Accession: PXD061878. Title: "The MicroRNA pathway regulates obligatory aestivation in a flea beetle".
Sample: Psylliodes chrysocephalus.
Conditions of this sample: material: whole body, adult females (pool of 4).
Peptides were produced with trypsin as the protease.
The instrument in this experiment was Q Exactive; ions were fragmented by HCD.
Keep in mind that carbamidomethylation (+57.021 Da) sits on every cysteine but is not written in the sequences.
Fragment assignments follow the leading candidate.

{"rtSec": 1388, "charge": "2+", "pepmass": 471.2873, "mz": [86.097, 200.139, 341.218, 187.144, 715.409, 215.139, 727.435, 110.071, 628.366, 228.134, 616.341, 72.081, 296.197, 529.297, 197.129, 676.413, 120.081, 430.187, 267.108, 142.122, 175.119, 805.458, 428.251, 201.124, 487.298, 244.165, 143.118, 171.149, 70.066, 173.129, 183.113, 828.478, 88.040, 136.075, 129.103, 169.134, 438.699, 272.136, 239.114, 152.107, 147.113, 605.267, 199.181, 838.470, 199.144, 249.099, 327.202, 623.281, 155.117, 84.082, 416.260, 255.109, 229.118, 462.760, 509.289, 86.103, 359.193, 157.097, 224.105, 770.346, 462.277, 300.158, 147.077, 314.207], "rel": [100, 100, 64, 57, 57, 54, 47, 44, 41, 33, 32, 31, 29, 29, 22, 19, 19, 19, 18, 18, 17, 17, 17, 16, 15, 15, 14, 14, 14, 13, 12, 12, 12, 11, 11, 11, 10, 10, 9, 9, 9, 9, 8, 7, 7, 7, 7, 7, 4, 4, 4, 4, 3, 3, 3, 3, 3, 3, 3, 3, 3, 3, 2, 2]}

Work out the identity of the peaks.
147.11: y1 +K, 244.17: y2 +P, 341.22: y3 +P, 428.25: y4 +S, 529.30: y5 +T, 628.37: y6 +V, 727.44: y7 +V, 828.48: y8 +T, 215.14: b2 +LT, 314.21: b3 +V, 129.10: y1-H2O, 197.13: b2-H2O, 296.20: b3-H2O, 187.14: a2, 462.28: parent-H2O^2, 171.15: internal VV-CO, 173.13: internal TV-CO, 183.11: internal TV-H2O, 199.14: internal VV, 201.12: internal TV, 70.07: immonium P, 72.08: immonium V, 84.08: immonium K-NH3, 86.10: immonium L/I

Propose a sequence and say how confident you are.
1. LTVVTSPPK (confident)

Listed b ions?
b2 and b3.